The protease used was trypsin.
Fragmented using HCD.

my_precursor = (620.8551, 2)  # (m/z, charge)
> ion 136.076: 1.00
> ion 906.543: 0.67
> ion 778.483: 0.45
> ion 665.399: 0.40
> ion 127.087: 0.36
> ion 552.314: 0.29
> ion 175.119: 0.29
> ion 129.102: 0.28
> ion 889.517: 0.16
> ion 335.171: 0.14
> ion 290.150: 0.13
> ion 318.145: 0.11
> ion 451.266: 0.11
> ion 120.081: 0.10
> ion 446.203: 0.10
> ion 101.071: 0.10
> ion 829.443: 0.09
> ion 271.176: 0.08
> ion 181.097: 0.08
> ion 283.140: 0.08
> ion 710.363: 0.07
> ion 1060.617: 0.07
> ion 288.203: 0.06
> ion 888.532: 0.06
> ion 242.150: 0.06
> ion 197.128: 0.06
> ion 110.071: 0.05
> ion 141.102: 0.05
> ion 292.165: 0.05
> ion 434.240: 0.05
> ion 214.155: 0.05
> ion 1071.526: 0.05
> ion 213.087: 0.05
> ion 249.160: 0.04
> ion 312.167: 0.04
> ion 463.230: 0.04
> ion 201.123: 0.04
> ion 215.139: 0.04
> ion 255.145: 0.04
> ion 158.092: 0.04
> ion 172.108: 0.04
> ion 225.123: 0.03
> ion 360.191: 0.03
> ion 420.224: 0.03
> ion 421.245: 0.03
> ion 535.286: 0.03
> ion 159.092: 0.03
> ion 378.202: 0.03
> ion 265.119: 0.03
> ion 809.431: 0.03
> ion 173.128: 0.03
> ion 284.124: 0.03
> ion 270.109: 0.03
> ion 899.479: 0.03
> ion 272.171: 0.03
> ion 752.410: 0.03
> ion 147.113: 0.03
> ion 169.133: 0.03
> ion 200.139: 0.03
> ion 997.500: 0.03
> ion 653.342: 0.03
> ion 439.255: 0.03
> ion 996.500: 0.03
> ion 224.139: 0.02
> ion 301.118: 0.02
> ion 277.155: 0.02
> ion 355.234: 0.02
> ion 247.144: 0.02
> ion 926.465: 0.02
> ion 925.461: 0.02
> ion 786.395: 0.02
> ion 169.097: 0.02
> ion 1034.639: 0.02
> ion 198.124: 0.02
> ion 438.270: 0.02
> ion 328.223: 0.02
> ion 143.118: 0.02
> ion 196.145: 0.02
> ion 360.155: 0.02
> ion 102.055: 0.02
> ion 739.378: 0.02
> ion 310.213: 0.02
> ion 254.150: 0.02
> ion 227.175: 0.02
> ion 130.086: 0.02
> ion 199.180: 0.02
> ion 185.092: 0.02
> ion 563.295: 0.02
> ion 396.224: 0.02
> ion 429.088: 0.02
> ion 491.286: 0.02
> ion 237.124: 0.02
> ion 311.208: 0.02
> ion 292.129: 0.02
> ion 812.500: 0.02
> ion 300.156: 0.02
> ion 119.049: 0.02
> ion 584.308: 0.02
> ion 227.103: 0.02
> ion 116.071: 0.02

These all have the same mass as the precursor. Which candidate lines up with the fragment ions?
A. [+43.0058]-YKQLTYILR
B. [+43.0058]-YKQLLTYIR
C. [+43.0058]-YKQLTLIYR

B
Matches (b and y ions) = 8 for A, 10 for B and 8 for C.

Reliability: 98%
Explained peaks: 136.076 imm(Y), 906.543 y7, 778.483 y6, 665.399 y5, 552.314 y4, 175.119 y1, 889.517 y7-NH3, 335.171 b2, 318.145 b2-NH3, 451.266 y3, 446.203 b3-NH3, 101.071 imm(Q), 271.176 y2-NH3, 288.203 y2, 888.532 y7-H2O, 242.150 int(QL), 197.128 int(LT-H2O), 434.240 y3-NH3, 214.155 int(QL-CO), 249.160 int(YI-CO), 463.230 b3, 215.139 int(LT), 158.092 y1-NH3, 360.191 int(LTY-H2O), 535.286 y4-NH3, 378.202 int(LTY), 265.119 int(TY), 277.155 int(YI), 355.234 int(QLL), 1034.639 y8, 328.223 int(LLT), 310.213 int(LLT-H2O), 227.175 int(LL), 199.180 int(LL-CO), 491.286 int(LLTY), 237.124 int(TY-CO)